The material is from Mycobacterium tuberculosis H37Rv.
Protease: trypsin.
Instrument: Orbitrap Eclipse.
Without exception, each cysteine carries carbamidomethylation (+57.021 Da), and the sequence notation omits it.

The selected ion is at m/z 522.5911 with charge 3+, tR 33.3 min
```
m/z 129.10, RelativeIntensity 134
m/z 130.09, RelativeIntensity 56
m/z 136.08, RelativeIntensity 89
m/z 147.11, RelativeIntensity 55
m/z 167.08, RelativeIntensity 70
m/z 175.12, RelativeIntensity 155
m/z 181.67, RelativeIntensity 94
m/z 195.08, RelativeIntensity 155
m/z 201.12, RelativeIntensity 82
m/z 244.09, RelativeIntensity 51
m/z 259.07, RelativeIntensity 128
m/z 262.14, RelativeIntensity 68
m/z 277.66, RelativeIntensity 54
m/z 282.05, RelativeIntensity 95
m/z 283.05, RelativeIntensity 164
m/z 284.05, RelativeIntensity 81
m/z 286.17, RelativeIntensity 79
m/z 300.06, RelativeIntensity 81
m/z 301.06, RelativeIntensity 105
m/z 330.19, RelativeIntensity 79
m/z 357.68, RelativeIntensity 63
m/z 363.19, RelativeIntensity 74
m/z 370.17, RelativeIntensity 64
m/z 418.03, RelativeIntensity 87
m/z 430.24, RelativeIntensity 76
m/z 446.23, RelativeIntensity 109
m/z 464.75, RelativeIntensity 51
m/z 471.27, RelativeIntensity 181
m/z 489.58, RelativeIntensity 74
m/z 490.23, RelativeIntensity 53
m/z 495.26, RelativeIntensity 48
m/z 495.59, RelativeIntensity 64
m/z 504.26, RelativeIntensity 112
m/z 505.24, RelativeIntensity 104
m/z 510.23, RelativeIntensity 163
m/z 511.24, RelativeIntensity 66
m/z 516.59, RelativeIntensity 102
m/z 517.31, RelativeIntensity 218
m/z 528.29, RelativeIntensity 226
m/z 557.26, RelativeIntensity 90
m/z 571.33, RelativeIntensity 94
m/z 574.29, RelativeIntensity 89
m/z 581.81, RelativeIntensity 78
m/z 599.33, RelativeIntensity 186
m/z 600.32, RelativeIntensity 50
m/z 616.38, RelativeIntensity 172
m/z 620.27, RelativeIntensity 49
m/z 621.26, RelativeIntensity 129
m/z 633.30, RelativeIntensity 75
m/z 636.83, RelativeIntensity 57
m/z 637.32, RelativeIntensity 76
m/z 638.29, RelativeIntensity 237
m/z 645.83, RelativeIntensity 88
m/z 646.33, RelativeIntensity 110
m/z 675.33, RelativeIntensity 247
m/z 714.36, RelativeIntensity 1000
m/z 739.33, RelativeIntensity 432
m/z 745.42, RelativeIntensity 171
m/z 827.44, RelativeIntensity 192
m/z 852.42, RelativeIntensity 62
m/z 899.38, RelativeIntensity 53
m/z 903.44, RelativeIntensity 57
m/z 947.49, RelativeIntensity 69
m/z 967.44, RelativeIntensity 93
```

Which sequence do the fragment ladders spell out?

From precursor m/z 522.5911 and charge 3+, the neutral mass comes to 1564.751 Da.

y ladder (C-terminus first), start = water + proton (19.018):
y1 147.11: +128.09 = K
y2 262.14: +115.03 = D
y3 363.19: +101.05 = T
y4 510.23: +147.04 = M(+15.99)
y5 638.29: +128.06 = Q
y6 739.33: +101.04 = T
y7 852.42: +113.09 = L/I
y8 967.44: +115.02 = D
Whole peptide (MH+) minus the last y ion: 598.32 = an open gap

b series, N-terminal end first, starting from the mass of a proton (1.007):
b(n) 471.27: +470.26 = an open gap
b(n) 528.29: +57.02 = G
b(n) 599.33: +71.04 = A
b(n) 714.36: +115.03 = D
b(n) 827.44: +113.08 = L/I

Together the steps give [470.26]GADLTQM[+15.9949]TDK, with each open stretch written as its mass. L = Leu or Ile.

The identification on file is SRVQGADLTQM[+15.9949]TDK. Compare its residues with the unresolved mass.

470.26 Da is SRVQ, whose residues add up to 470.260.
Its calculated mass is 1564.752 Da, and the precursor gives 1564.751.

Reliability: 99%
Interpreted peaks: y1-H2O = 129.10 | y1-NH3 = 130.09 | y1 = 147.11 | internal GAD = 244.09 | y2 = 262.14 | b7++ = 357.68 | y3 = 363.19 | y6++ = 370.17 | y4-CH4SO = 446.23 | b9++ = 464.75 | b4 = 471.27 | y4 = 510.23 | precursor-H2O+++ = 516.59 | b5 = 528.29 | a6 = 571.33 | y5-CH4SO = 574.29 | b6 = 599.33 | y5-H2O = 620.27 | y5-NH3 = 621.26 | y5 = 638.29 | y6-CH4SO = 675.33 | b7 = 714.36 | y6 = 739.33 | b8 = 827.44 | y7 = 852.42 | y8 = 967.44